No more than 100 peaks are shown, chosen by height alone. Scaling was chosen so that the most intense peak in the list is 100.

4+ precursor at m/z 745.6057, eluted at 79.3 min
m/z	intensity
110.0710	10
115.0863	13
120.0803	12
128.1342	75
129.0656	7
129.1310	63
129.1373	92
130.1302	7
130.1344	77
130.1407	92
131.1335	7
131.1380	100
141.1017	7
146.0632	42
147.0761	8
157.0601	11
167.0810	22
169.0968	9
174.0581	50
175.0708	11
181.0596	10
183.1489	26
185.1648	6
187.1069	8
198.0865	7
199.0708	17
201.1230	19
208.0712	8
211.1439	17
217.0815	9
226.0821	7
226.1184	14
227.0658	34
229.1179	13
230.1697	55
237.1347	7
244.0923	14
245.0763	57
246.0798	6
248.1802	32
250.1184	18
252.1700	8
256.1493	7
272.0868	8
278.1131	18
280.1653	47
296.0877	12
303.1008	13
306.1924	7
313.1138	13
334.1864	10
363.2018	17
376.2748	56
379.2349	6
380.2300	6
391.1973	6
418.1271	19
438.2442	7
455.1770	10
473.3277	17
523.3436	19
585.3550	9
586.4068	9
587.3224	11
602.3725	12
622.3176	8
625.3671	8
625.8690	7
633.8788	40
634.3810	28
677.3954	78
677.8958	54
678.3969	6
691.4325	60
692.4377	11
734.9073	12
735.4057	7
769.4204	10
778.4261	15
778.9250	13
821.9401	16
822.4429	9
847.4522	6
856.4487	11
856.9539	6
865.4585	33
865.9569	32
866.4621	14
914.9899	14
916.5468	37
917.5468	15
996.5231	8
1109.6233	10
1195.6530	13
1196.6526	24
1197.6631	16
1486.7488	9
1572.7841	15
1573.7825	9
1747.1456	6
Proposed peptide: [Acetyl]-MEDLDQS[Phospho]PLVSSSDSPPRPQPAFK[TMT6plex]
Conf.: near certain
PTMs: acetylation on the N-terminus, phosphorylation on S7 and a TMT 6/10/11-plex tag on K24 | Chemical formula: C123[13C]4H201N31[15N]O46PS | Calculated mass: 2978.3936 Da | Intensity explained: 63% | Bonds covered: 15 of 23 | From protein: Reticulon-4 (RTN4, Q9NQC3) | Precursor neutral mass: 2978.394 Da | Stretches of unproven order: L4-L9, P17-R18, P19-Q20, P21-A22
Matched peaks:
376.2748 y1
523.3436 y2
691.4325 y4
916.5468 y6
585.3550 y8 2+
633.8788 y9 2+
677.3954 y10 2+
734.9073 y11 2+
778.4261 y12 2+
821.9401 y13 2+
865.4585 y14 2+
914.9899 y15 2+
174.0581 b1
303.1008 b2
418.1271 b3
625.3671 y9-NH3 2+
769.4204 y12-H2O 2+
856.4487 y14-H2O 2+
146.0632 a1
438.2442 int. SPPR
120.0803 immonium F
230.1697 whole tag
128.1342 tag reporter
129.1310 tag reporter
129.1373 tag reporter
130.1302 tag reporter
130.1344 tag reporter
130.1407 tag reporter
131.1335 tag reporter
131.1380 tag reporter
625.8690 y9-NH3 2+ iso1
634.3810 y9 2+ iso1
677.8958 y10 2+ iso1
678.3969 y10 2+ iso2
692.4377 y4 iso1
735.4057 y11 2+ iso1
778.9250 y12 2+ iso1
822.4429 y13 2+ iso1
856.9539 y14-H2O 2+ iso1
865.9569 y14 2+ iso1
866.4621 y14 2+ iso2
917.5468 y6 iso1

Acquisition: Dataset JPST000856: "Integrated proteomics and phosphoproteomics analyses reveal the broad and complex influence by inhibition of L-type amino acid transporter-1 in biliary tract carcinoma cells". This sample is of Homo sapiens origin. Digestion enzyme: trypsin. Analysis was carried out on Q Exactive.